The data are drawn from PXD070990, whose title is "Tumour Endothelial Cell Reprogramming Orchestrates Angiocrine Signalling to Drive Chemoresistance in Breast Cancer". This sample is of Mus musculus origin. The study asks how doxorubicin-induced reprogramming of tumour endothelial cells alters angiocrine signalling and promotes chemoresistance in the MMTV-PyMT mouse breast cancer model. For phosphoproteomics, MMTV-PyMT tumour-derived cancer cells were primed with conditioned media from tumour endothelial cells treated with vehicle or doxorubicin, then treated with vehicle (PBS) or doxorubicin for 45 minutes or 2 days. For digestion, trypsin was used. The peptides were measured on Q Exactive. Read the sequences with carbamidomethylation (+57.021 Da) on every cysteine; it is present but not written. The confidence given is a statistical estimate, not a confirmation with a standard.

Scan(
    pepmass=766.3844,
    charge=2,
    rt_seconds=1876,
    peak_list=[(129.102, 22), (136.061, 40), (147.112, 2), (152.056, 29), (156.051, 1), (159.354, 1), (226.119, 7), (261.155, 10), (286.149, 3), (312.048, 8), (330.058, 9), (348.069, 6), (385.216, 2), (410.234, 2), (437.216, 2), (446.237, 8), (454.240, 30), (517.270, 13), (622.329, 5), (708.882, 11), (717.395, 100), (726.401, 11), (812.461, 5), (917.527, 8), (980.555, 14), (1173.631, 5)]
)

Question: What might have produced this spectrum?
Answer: REVS[+79.9663]PAPVVAGQNK
How sure: 0.99
Also possible: none in contention

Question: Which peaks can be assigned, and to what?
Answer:
* 147.112 = y1
* 261.155 = y2
* 446.237 = y4
* 517.270 = y5
* 812.461 = y8
* 980.555 = y10
* 286.149 = b2
* 385.216 = b3
* 129.102 = y1-H2O
* 454.240 = b4-H3PO4
* 622.329 = b6-H3PO4
* 917.527 = b9-H3PO4
* 1173.631 = b12-H3PO4
* 717.395 = parent-H3PO4++

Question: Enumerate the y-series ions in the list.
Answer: y1, y2, y4, y5, y8 and y10.

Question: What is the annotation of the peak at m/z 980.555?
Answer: m/z 980.555, ion y10, the last 10 residues (PAPVVAGQNK), charge 1+.

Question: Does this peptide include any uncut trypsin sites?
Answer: 1: after R1.

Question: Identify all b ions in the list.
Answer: b2 and b3.